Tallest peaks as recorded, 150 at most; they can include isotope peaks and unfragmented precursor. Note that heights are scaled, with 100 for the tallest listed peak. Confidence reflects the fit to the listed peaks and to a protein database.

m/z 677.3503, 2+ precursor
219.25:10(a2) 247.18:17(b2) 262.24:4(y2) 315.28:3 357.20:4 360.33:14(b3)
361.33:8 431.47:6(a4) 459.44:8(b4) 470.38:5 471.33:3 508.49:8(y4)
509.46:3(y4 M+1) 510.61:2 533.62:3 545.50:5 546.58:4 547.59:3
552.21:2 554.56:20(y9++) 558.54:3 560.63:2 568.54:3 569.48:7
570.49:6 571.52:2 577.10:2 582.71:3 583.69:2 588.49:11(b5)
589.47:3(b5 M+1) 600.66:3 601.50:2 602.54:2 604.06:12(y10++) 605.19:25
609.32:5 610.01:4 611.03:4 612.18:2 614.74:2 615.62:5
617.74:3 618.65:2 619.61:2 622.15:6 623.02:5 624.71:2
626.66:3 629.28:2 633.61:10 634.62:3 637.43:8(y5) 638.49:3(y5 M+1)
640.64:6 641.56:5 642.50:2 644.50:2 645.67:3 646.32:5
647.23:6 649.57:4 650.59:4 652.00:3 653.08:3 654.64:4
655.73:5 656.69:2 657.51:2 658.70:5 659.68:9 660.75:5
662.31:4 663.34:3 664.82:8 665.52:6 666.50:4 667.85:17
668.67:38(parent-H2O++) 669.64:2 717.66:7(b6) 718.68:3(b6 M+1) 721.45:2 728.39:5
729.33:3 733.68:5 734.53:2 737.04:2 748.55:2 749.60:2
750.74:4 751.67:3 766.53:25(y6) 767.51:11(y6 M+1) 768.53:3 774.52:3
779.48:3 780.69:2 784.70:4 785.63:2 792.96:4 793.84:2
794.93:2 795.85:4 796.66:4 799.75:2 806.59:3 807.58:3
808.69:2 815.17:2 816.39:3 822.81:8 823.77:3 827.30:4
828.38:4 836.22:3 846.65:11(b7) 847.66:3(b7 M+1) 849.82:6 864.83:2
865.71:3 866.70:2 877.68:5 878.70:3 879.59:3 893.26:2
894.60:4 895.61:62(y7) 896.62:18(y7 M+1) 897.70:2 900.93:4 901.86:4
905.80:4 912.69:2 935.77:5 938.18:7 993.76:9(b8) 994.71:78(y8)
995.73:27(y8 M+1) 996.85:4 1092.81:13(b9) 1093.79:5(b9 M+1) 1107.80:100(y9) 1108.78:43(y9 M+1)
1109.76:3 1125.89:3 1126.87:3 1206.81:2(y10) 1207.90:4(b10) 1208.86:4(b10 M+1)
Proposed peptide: FVIVEEEFVDK
Confidence in the match: 99%
Formula: C64H96N12O20
Explained intensity: 56%
Bonds covered: 10 of 10
Measured neutral mass: 1352.686 Da
Order not shown by the fragments: none

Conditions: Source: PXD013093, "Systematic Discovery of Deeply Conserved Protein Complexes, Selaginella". The sample material stems from Selaginella moellendorffii. Native extract in Tris/NaCl/NP40 buffer; SEC or triple-column ion exchange (PolyWax, PolyWax, PolyCAT) HPLC fractionation; SP3 or ultrafiltration buffer exchange, reduction/alkylation, trypsin digest, C18 desalting; 75 min data-dependent LC-MS/MS on Orbitrap Fusion/Lumos. Conditions of this sample: run type: fraction series; material: green tissue; extract: native protein extract, size exclusion chromatography; fraction: SEC fraction 23. Digestion enzyme: trypsin. Instrument | Orbitrap Fusion Lumos. MS2 resolution: low (0.5 m/z tolerance).